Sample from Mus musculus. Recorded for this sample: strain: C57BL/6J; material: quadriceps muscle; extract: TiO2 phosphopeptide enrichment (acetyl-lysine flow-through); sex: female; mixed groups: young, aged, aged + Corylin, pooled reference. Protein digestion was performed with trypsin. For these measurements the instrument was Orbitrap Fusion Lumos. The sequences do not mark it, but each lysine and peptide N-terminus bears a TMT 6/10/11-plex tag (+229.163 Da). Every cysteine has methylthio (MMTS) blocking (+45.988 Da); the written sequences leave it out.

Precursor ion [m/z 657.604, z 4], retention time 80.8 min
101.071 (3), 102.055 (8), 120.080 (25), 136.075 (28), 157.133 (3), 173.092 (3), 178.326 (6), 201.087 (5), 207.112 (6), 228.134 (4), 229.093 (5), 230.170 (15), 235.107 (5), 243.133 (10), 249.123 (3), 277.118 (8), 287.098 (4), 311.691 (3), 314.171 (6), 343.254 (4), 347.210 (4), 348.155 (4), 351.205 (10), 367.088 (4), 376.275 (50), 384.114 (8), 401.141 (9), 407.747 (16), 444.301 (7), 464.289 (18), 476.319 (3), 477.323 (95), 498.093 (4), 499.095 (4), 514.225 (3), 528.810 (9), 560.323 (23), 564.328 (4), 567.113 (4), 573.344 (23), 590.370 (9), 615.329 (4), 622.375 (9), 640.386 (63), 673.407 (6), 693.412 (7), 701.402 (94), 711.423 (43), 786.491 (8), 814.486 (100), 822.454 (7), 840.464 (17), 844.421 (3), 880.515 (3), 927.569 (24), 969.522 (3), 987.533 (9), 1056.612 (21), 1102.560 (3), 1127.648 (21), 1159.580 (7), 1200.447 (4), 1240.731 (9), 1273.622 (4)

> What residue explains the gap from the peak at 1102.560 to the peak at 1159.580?
Measured gap 57.020 versus residue mass 57.021: a match to glycine (G).

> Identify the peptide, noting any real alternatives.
{"ITEQLIEAINNGDFEAYTK": "99%"}

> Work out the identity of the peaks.
y1	376.28
y2	477.32
y3	640.39
y4	711.42
y5	840.46
y6	987.53
y7	1102.56
y8	1159.58
y9	1273.62
b1	343.25
b2	444.30
b3	573.34
b4	701.40
b5	814.49
b6	927.57
b7	1056.61
b8	1127.65
b9	1240.73
y3-H2O	622.38
y3-H2O(2+)	311.69
y4-H2O	693.41
y4-H2O(2+)	347.21
y5-H2O	822.45
y6-H2O	969.52
a4	673.41
a5	786.49
int EA-CO	173.09
int EA	201.09
int AY-CO	207.11
int IN	228.13
int NN	229.09
int AY	235.11
int IE	243.13
int FE-CO	249.12
int FE	277.12
int NGD	287.10
int IEA	314.17
int FEA	348.16
int NNGD	401.14
imm. Q	101.07
imm. E	102.06
imm. F	120.08
imm. Y	136.08
cleaved tag	230.17

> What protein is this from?
Calcium/calmodulin-dependent protein kinase type II subunit gamma (Camk2g, Q923T9), residues 404 to 422.

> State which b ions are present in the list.
b1, b2, b3, b4, b5, b6, b7, b8 and b9.

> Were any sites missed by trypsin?
Zero.